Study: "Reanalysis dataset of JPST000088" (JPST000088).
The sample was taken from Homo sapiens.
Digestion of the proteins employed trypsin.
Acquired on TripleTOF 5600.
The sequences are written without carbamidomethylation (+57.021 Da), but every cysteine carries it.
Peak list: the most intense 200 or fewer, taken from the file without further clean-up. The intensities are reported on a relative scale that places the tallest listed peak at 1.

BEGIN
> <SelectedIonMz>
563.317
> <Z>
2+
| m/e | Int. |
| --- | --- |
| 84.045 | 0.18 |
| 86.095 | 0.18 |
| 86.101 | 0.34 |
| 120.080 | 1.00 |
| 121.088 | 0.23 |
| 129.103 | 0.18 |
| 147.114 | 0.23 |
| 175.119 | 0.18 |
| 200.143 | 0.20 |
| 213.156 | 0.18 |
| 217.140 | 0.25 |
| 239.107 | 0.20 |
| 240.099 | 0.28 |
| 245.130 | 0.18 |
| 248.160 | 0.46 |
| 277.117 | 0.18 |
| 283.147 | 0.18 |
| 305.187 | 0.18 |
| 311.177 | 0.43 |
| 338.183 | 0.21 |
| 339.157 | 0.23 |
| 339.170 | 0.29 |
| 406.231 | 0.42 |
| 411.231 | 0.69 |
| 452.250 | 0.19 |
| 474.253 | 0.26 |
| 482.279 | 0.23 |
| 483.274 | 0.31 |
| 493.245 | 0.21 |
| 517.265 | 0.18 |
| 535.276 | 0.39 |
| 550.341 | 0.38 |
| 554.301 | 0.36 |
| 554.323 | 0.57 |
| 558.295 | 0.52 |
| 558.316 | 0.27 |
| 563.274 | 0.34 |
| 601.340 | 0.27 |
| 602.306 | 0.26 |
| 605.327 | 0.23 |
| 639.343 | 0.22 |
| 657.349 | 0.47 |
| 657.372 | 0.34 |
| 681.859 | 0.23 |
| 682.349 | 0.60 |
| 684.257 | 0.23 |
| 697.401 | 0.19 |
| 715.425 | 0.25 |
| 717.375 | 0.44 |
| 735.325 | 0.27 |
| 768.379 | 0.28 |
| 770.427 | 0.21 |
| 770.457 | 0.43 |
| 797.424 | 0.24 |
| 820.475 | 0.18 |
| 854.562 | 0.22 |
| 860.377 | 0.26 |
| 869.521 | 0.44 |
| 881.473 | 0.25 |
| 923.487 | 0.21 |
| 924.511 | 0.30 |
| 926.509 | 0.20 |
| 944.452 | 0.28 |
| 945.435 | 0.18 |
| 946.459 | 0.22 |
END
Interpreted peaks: 120.080 is imm F | 411.231 is y3 | 554.323 is precursor-H2O 2+ | 558.295 is y4 | 657.349 is y5 | 248.160 is y2 | 869.521 is y7 | 770.457 is y6 | 550.341 is b5-H2O | 339.170 is b3-NH3 | 240.099 is b2-NH3 | 715.425 is b6 | 147.114 is y1 | 639.343 is y5-H2O | 338.183 is b3-H2O | 697.401 is b6-H2O | 452.250 is b4-NH3 | 86.095 is imm L/I | 84.045 is imm Q-NH3 | 129.103 is y1-H2O
Shortlist:
1. QQVLVFYTK: 0.99
Modifications: none
Elemental formula: C54H84N12O14
Monoisotopic mass: 1124.6230 Da
Explained intensity: 38%
Bond coverage: 7 of 8
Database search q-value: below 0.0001
Protein: FHF complex subunit HOOK interacting protein 2A (FHIP2A, Q5W0V3)
Protein positions: 105-113
Residues the ladder does not order: none